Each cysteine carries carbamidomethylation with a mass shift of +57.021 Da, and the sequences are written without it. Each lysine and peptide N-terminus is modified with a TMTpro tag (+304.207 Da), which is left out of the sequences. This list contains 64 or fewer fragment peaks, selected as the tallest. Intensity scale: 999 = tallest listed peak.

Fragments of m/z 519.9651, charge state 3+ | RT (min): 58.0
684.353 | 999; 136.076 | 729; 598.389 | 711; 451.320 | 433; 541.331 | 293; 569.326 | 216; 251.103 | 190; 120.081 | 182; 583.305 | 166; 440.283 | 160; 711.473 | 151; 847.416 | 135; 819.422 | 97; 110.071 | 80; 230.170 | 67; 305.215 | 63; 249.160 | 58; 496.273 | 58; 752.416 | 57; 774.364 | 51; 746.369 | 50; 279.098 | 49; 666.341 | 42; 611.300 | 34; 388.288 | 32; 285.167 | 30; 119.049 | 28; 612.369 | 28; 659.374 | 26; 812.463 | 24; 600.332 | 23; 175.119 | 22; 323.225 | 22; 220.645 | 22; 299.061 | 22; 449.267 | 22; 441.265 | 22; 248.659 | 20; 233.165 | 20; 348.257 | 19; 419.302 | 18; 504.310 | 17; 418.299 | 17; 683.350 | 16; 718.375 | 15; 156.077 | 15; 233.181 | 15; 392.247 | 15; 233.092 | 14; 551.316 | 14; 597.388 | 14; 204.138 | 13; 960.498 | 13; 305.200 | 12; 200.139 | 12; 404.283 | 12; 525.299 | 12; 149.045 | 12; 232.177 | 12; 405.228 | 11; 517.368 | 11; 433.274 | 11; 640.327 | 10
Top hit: YTDYIFK (0.70); alternatively TYDYLFK (0.05)
More than one sequence is compatible with the scan.
Observed mass: 1556.873 Da
Fragment annotation for the leading candidate: 120.08 imm F, 136.08 imm Y, 251.10 int. DY-CO, 279.10 int. DY, 305.22 cleaved tag, 440.28 a1, 451.32 y1, 541.33 a2, 551.32 b2-H2O, 569.33 b2, 598.39 y2, 666.34 b3-H2O, 684.35 b3, 711.47 y3, 819.42 a4, 847.42 b4, 960.50 b5

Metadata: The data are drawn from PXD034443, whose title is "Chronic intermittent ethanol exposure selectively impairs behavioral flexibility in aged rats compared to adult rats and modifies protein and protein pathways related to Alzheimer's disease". Species: Rattus norvegicus. The protease here was trypsin. Analysis was carried out on Q Exactive HF.